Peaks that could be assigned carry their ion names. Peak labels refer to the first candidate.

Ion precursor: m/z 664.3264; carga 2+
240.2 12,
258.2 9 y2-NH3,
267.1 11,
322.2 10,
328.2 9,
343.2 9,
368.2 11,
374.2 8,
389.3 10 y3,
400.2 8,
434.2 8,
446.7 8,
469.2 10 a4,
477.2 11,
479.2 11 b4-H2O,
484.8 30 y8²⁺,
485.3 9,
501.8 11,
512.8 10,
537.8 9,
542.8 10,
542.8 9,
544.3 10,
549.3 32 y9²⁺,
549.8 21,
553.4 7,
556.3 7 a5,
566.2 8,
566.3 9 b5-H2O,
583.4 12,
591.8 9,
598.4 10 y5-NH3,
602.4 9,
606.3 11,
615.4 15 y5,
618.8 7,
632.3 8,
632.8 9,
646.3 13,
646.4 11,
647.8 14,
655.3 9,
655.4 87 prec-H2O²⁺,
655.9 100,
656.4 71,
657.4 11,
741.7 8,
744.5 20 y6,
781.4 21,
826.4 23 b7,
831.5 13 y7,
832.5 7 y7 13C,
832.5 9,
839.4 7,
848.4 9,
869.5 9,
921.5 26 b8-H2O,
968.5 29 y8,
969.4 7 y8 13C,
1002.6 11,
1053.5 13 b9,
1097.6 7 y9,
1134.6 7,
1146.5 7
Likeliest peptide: ETEHSELLNQK (very strong, 99%)
Chemical formula: C55H90N16O22
Calculated monoisotopic mass: 1326.6416 Da
Mass error: -2.5 ppm
Cleavages seen: 8 of 10
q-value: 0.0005
Organism: Saccharomyces cerevisiae
Specificity: one end was not made by the enzyme
Stretches of unproven order: E1-T2, Q10-K11

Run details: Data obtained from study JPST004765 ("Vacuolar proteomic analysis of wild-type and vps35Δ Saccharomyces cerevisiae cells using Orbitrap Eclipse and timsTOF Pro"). Organism of origin: Saccharomyces cerevisiae. Label-free proteomics of vacuoles isolated from wild-type and vps35Δ (retromer-deficient) Saccharomyces cerevisiae BY4741 cells harvested at stationary phase. The aim is to identify retromer cargoes that accumulate on vacuoles when retromer fails and that promote vacuolar membrane curvature linked to lipid droplet degradation. The sample: strain: BY4741; material: isolated vacuoles; genotype: vps35 deletion; time: stationary phase. Proteolysis: trypsin. MS2 resolution: low (0.5 m/z tolerance).